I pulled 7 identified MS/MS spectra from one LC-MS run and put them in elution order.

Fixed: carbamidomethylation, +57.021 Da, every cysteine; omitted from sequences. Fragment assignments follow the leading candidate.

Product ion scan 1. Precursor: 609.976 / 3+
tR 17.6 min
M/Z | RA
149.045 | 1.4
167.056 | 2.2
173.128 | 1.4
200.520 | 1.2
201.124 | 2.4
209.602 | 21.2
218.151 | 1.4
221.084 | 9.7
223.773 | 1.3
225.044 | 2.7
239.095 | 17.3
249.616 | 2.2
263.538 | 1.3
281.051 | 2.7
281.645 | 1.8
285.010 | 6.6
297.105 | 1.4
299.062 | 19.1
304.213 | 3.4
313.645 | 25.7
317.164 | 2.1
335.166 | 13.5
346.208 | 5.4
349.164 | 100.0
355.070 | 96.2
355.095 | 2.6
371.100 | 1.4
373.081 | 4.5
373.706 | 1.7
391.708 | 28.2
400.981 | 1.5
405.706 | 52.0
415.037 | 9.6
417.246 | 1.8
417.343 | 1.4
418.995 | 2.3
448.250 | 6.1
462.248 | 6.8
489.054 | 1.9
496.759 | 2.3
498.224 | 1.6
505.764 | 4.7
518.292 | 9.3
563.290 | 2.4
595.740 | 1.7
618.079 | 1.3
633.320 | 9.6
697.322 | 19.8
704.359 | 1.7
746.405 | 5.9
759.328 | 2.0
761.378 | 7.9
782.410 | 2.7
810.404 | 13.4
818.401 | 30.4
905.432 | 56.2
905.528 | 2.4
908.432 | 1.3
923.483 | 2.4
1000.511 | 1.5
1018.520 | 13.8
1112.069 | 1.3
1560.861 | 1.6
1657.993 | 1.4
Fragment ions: {"218.15": "y2 +AK", "346.21": "y3 +Q", "417.25": "y4 +A", "518.29": "y5 +T", "633.32": "y6 +D", "317.16": "y6^2", "704.36": "y7 +A", "761.38": "y8 +G", "818.40": "y9 +G", "905.43": "y10 +S", "1018.52": "y11 +I", "498.22": "b4", "249.62": "b4^2", "313.65": "b6^2 +AG", "697.32": "b7 +A", "349.16": "b7^2", "810.40": "b8 +L", "405.71": "b8^2", "923.48": "b9 +I", "462.25": "b9^2", "505.76": "b10^2 +S", "201.12": "y2-NH3", "1000.51": "y11-H2O", "746.41": "b8-CH4SO", "496.76": "b10-H2O^2", "782.41": "a8"}
Sequence: RM[+15.9949]GHAGALISGGADTAQAK
Reliability: 99%
Mods: oxidation on M2 | Backbone bonds with an ion: 13 of 18

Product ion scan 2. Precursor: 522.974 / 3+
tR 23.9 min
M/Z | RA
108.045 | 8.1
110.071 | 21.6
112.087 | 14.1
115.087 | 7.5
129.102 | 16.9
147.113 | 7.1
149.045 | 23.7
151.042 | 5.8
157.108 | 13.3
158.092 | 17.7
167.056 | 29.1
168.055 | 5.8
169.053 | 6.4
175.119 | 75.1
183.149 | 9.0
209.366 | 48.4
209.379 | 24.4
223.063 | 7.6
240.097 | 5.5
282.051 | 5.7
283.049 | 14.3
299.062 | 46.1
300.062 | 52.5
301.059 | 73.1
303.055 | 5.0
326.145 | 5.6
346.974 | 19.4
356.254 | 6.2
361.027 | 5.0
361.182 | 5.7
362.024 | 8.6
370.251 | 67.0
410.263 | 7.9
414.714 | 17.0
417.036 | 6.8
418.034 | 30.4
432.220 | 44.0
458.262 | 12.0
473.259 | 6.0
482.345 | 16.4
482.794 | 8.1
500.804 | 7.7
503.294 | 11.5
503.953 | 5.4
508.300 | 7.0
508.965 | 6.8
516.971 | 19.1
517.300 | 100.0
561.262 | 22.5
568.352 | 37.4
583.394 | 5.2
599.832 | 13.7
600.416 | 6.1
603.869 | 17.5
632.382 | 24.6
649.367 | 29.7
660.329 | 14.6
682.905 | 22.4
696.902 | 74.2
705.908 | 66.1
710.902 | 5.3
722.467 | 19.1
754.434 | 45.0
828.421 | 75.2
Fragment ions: {"175.12": "y1 +R", "361.18": "y3 +GE", "432.22": "y4 +A", "561.26": "y5 +E", "660.33": "y6 +V", "828.42": "y8 +PA", "414.71": "y8^2", "599.83": "y11^2 +LTR", "649.37": "y12^2 +V", "705.91": "y13^2 +I", "482.35": "b4", "583.39": "b5 +T", "370.25": "b6^2 +R", "568.35": "b10^2", "603.87": "b11^2 +A", "632.38": "b12^2 +G", "696.90": "b13^2 +E", "157.11": "y1-H2O", "158.09": "y1-NH3", "722.47": "b6-NH3", "410.26": "b7-NH3^2", "516.97": "precursor-H2O^3", "517.30": "precursor-NH3^3", "112.09": "imm R-NH3"}
Sequence: RIVLTRPAVEAGER
Reliability: 99%
Mods: none | Backbone bonds with an ion: 12 of 13

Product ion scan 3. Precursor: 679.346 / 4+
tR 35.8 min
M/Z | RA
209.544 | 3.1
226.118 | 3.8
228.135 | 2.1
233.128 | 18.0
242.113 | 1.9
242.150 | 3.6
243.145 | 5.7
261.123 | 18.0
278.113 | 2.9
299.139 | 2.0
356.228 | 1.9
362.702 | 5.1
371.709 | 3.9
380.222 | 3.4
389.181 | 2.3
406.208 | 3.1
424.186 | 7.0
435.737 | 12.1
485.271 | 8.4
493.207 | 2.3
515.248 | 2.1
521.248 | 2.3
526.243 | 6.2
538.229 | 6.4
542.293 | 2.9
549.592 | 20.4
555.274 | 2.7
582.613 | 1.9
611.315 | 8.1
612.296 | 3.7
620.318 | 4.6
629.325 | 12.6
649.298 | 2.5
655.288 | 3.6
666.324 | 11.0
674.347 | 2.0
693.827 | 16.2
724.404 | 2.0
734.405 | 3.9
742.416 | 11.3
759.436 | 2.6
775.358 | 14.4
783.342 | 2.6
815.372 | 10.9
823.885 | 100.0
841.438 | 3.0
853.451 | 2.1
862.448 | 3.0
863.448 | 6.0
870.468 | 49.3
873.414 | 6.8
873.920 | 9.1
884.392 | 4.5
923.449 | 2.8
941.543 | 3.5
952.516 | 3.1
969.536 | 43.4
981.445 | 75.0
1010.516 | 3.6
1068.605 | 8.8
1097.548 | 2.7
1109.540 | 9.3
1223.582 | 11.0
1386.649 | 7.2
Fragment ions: {"526.24": "y4", "655.29": "y5 +E", "783.34": "y6 +Q", "884.39": "y7 +T", "981.45": "y8 +P", "1109.54": "y9 +K", "555.27": "y9^2", "1223.58": "y10 +N", "612.30": "y10^2", "1386.65": "y11 +Y", "693.83": "y11^2", "775.36": "y12^2 +Y", "823.89": "y13^2 +P", "549.59": "y13^3", "873.41": "y14^2 +V", "582.61": "y14^3", "356.23": "b4", "542.29": "b6 +DA", "629.33": "b7 +S", "742.42": "b8 +L", "371.71": "b8^2", "870.47": "b9 +Q", "435.74": "b9^2", "969.54": "b10 +V", "485.27": "b10^2", "1068.61": "b11 +V", "815.37": "y13-NH3^2", "611.32": "b7-H2O", "724.40": "b8-H2O", "362.70": "b8-H2O^2", "952.52": "b10-NH3", "941.54": "a10", "228.14": "internal QV", "233.13": "internal PY-CO", "242.15": "internal LQ", "243.15": "internal NK", "261.12": "internal PY", "278.11": "internal YN", "406.21": "internal YNK", "424.19": "internal PYY", "538.23": "internal PYYN", "666.32": "internal PYYNK", "873.92": "y14^2 isotope"}
Sequence: KVGADASLQVVPYYNKPTQEGMYR
Reliability: 99%
Mods: none | Backbone bonds with an ion: 16 of 23

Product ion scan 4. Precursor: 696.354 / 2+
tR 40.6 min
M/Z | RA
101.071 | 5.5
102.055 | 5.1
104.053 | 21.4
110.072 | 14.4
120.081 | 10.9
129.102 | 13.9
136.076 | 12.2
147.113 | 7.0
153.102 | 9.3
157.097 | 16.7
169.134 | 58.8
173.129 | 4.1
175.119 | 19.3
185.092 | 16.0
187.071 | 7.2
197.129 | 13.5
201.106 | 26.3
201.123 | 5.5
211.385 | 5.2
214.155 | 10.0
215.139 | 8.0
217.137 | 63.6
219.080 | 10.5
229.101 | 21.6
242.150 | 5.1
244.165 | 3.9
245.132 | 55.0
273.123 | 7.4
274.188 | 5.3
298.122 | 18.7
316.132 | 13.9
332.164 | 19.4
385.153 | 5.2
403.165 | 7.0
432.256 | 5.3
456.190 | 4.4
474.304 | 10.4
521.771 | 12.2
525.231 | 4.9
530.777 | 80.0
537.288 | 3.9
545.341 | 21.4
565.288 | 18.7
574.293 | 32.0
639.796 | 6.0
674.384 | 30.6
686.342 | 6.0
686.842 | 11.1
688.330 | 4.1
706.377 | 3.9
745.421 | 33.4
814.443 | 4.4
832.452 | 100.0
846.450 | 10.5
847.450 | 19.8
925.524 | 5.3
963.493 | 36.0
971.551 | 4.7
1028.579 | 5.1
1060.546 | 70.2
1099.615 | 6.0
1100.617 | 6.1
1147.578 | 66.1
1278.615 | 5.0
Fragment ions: {"175.12": "y1 +R", "274.19": "y2 +V", "474.30": "y4 +TV", "545.34": "y5 +A", "674.38": "y6 +E", "745.42": "y7 +A", "832.45": "y8 +S", "963.49": "y9 +M", "1060.55": "y10 +P", "530.78": "y10^2", "1147.58": "y11 +S", "574.29": "y11^2", "1278.62": "y12 +M", "245.13": "b2 +LM", "332.16": "b3 +S", "814.44": "y8-H2O", "521.77": "y10-H2O^2", "565.29": "y11-H2O^2", "217.14": "a2", "157.10": "internal SP-CO", "173.13": "internal TV-CO", "185.09": "internal SP", "201.11": "internal PM-CO", "201.12": "internal TV", "219.08": "internal MS", "229.10": "internal PM", "298.12": "internal MSP-H2O", "316.13": "internal MSP", "403.17": "internal SPMS", "102.06": "imm E", "104.05": "imm M"}
Sequence: LMSPMSAEATVVR
Reliability: 99%
Mods: none | Backbone bonds with an ion: 11 of 12

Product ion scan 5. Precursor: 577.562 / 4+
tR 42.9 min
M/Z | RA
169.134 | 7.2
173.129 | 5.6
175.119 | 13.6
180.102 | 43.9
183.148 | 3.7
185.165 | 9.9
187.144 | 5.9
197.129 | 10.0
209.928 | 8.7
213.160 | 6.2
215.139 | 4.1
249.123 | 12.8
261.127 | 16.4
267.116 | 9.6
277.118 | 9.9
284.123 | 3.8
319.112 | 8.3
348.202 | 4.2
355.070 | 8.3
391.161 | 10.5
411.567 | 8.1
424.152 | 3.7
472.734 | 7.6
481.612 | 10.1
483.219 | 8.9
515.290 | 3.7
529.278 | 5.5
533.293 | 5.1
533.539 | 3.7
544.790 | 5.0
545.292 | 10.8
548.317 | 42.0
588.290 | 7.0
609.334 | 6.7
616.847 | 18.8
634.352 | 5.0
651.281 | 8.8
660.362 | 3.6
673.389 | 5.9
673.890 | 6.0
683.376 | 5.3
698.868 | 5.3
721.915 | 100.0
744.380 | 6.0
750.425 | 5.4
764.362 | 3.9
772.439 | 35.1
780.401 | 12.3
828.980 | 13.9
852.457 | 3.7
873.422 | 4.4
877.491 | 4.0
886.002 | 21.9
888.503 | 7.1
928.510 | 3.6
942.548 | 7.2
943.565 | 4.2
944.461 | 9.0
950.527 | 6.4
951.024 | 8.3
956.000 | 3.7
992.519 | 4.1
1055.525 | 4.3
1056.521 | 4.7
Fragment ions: {"175.12": "y1 +R", "548.32": "y9^2", "616.85": "y10^2 +H", "411.57": "y10^3", "673.39": "y11^2 +L", "721.92": "y12^2 +P", "481.61": "y12^3", "772.44": "y13^2 +T", "515.29": "y13^3", "828.98": "y14^2 +L", "886.00": "y15^2 +N", "950.53": "y16^2 +E", "261.13": "b2 +IM[+15.9949]", "651.28": "b5 +FEN", "764.36": "b6 +L", "877.49": "y15-NH3^2", "197.13": "b2-CH4SO", "944.46": "b8-H2O", "187.14": "internal LT-CO", "215.14": "internal LT", "249.12": "internal FE-CO", "277.12": "internal FE", "348.20": "internal PLH", "391.16": "internal FEN", "424.15": "internal M[+15.9949]FE", "673.89": "y11^2 isotope", "951.02": "y16^2 isotope"}
Sequence: IM[+15.9949]FENLTPLHPNRPLTLER
Reliability: 99%
Mods: oxidation on M2 | Backbone bonds with an ion: 10 of 18

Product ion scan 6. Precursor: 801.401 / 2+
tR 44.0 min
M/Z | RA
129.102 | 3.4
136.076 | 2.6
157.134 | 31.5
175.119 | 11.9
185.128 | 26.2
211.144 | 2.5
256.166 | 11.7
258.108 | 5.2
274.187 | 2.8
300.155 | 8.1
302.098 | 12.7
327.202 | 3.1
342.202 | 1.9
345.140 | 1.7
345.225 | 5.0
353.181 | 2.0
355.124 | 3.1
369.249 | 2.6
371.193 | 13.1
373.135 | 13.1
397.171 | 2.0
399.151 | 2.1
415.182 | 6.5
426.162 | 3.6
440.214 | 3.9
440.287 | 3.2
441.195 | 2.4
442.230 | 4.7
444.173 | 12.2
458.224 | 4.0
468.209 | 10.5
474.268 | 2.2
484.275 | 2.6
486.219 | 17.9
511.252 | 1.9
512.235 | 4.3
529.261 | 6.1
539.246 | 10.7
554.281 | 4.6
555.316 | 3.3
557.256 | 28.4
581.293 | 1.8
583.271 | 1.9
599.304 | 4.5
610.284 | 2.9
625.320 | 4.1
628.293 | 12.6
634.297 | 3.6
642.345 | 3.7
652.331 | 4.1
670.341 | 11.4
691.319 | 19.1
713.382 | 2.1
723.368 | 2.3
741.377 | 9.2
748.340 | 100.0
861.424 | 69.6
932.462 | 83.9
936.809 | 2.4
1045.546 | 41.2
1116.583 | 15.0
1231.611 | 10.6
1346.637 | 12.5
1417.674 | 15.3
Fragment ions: {"175.12": "y1 +R", "274.19": "y2 +V", "345.23": "y3 +A", "474.27": "y4 +E", "634.30": "y5 +C", "691.32": "y6 +G", "748.34": "y7 +G", "861.42": "y8 +L", "932.46": "y9 +A", "1045.55": "y10 +L", "1116.58": "y11 +A", "1231.61": "y12 +D", "1346.64": "y13 +D", "1417.67": "y14 +A", "185.13": "b2 +AI", "256.17": "b3 +A", "371.19": "b4 +D", "486.22": "b5 +D", "557.26": "b6 +A", "670.34": "b7 +L", "741.38": "b8 +A", "458.22": "y9-NH3^2", "353.18": "b4-H2O", "468.21": "b5-H2O", "539.25": "b6-H2O", "652.33": "b7-H2O", "723.37": "b8-H2O", "157.13": "a2", "529.26": "a6", "642.35": "a7", "713.38": "a8", "300.16": "internal IAD", "302.10": "internal ADD", "369.25": "internal ALAL", "373.14": "internal ADDA", "415.18": "internal IADD"}
Sequence: AIADDALALGGCEAVR
Reliability: 99%
Mods: only the fixed ones | Backbone bonds with an ion: 14 of 15

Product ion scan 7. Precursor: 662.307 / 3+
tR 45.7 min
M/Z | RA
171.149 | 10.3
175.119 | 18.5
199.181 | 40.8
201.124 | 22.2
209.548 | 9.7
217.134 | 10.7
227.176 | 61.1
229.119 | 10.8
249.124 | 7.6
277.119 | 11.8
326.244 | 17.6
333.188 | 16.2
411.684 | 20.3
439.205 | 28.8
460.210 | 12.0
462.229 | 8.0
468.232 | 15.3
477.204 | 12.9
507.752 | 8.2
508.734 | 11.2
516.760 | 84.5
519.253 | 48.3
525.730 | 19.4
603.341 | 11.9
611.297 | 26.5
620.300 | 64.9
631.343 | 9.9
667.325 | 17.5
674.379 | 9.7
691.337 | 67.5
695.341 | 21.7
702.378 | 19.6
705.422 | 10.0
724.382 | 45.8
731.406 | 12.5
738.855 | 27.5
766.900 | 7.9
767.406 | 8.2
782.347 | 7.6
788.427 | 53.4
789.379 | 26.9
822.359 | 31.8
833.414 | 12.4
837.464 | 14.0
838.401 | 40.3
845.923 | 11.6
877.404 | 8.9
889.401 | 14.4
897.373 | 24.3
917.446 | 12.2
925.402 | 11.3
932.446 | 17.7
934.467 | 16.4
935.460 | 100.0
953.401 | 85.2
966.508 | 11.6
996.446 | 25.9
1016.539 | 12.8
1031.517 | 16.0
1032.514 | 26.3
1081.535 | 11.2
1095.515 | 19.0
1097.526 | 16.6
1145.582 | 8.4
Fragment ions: {"175.12": "y1 +R", "333.19": "y3 +TG", "462.23": "y4 +E", "519.25": "y5 +G", "620.30": "y6 +T", "691.34": "y7 +A", "838.40": "y8 +F", "935.46": "y9 +P", "468.23": "y9^2", "1032.51": "y10 +P", "516.76": "y10^2", "822.36": "b6", "411.68": "b6^2", "953.40": "b7 +M", "477.20": "b7^2", "525.73": "b8^2 +P", "917.45": "y9-H2O", "507.75": "y10-H2O^2", "889.40": "b7-CH4SO", "925.40": "a7"}
Sequence: FM[+15.9949]LHYNMPPFATGETGR
Reliability: 98%
Mods: oxidation on M2 | Backbone bonds with an ion: 10 of 16
Apparently also in the isolation window: HLGATMIIENLGGAGGTIGAK/3 at m/z 661.02, with b6 611.30, y8 674.38, b7 724.38, y9 731.41, y10 788.43, b8 837.46, b9 966.51

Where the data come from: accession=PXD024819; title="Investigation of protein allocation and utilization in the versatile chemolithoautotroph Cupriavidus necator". Sample origin: Cupriavidus necator H16. Experimental condition: strain: H16 (DSM 428); genome: GCA_000009285.2; material: whole cells; setting: chemostat steady state; medium: minimal medium, ammonium limitation (fructose carbon source); dilution rate: 0.20 per hour. The protease used was trypsin. Fragmentation was carried out by HCD, with Q Exactive HF as the instrument.